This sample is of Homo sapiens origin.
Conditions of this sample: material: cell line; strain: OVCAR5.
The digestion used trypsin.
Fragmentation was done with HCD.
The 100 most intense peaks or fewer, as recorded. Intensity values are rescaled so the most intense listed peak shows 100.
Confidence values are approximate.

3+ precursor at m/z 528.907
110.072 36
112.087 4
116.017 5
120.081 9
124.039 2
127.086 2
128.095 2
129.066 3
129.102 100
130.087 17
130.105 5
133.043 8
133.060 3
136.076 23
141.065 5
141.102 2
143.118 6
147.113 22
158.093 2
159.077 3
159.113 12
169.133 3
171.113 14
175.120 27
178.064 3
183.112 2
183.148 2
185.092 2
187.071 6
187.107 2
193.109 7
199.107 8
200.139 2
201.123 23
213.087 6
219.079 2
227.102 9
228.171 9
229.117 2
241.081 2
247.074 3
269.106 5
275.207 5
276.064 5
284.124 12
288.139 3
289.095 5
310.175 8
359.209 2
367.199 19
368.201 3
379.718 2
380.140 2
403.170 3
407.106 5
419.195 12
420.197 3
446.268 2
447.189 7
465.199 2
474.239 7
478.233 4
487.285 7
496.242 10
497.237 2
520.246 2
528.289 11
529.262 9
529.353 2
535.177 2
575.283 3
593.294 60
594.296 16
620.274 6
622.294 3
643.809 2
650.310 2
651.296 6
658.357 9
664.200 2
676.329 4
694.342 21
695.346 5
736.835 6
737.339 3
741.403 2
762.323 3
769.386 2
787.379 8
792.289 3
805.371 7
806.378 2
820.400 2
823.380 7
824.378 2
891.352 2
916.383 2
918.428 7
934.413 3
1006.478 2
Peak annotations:
- 147.113: y1
- 310.175: y2
- 367.199: y3
- 496.242: y4
- 593.294: y5
- 694.342: y6
- 823.380: y7
- 228.171: b2
- 359.209: b3
- 474.239: b4
- 762.323: b6
- 129.102: y1-H2O
- 130.087: y1-NH3
- 478.233: y4-H2O
- 575.283: y5-H2O
- 676.329: y6-H2O
- 805.371: y7-H2O
- 934.413: y8-NH3
- 284.124: internal-PEG
- 407.106: internal-MDC[Carbamidomethyl]
- 447.189: internal-PEGY
- 133.043: imm(C(cam))
- 136.076: imm(Y)
- 130.105: y1-H2O iso1
- 368.201: y3 iso1
- 594.296: y5 iso1
- 695.346: y6 iso1
- 806.378: y7-H2O iso1
- 824.378: y7 iso1
Best hit: VKMDC[Carbamidomethyl]QETPEGYK - 0.99
Elemental formula: C66H105N17O24S2
Calculated monoisotopic mass: 1583.6960 Da
Explained intensity: 51%
Source protein: Filamin-B (FLNB, O75369)
Location: 2427-2439
Order not shown by the fragments: V1-K2, C5-Q6